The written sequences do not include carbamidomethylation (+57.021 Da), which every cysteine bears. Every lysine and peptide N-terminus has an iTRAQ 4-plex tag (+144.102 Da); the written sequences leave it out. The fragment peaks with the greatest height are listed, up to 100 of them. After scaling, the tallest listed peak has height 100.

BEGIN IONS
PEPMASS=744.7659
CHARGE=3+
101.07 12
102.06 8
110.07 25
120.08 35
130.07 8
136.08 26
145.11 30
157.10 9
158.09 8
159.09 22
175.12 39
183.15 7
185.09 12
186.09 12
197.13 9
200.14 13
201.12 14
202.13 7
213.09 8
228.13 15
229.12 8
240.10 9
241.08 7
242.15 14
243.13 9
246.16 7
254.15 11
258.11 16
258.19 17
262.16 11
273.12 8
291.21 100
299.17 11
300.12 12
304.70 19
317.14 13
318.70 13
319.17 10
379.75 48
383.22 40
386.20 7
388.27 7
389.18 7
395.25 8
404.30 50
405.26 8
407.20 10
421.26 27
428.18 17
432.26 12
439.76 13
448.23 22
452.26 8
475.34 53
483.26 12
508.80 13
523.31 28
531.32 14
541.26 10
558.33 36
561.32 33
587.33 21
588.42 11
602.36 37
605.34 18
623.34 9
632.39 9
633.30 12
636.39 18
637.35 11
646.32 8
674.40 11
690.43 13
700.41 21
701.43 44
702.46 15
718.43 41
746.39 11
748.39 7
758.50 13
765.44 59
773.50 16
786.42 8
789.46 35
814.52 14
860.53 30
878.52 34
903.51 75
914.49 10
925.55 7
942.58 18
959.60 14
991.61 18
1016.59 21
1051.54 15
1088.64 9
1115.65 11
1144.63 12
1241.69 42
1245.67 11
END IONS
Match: IHQIELIPSDQLVAVISGR
Probability: 99%
Modifications: only the fixed ones | Calculated monoisotopic mass: 2231.2760 Da | Precursor error: -0.0 ppm | Explained intensity: 34% | Bonds covered: 16 of 18 | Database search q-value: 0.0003 | Source protein: Serine/threonine-protein kinase MRCK alpha (Cdc42bpa, Q3UU96) | Location: 1255-1273
Fragment assignments: 101.07 -> imm(Q), 102.06 -> imm(E), 110.07 -> imm(H), 145.11 -> tag ion, 158.09 -> y1-NH3, 175.12 -> y1, 258.19 -> b1, 262.16 -> b3 2+, 300.12 -> int(PSD), 318.70 -> b4 2+, 319.17 -> y3, 383.22 -> b5 2+, 395.25 -> b2, 428.18 -> int(PSDQ), 432.26 -> y4, 439.76 -> b6 2+, 523.31 -> b3, 531.32 -> y5, 541.26 -> int(PSDQL), 602.36 -> y6, 636.39 -> b4, 637.35 -> b10-NH3 2+, 701.43 -> y7, 765.44 -> b5, 814.52 -> y8, 878.52 -> b6, 925.55 -> y9-NH3, 942.58 -> y9, 991.61 -> b7, 1144.63 -> y11, 1241.69 -> y12
Probably mixed in: LYPSLANIQEVSANIAIK, 3+, precursor 744.77. Ions: 291.21 -> y1, 404.30 -> y2, 421.26 -> b2, 475.34 -> y3, 588.42 -> y4, 605.34 -> b4, 718.43 -> b5, 773.50 -> y6, 789.46 -> b6, 860.53 -> y7, 903.51 -> b7, 959.60 -> y8, 1016.59 -> b8, 1088.64 -> y9

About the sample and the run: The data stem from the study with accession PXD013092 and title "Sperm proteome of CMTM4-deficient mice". Species sampled: Mus musculus. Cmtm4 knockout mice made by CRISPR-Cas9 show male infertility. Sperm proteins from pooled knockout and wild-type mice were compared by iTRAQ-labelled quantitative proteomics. Sample conditions: material: sperm; itraq mix: Cmtm4 knockout and wild type. Protease for the digest: trypsin. Mass spectrometer: Q Exactive.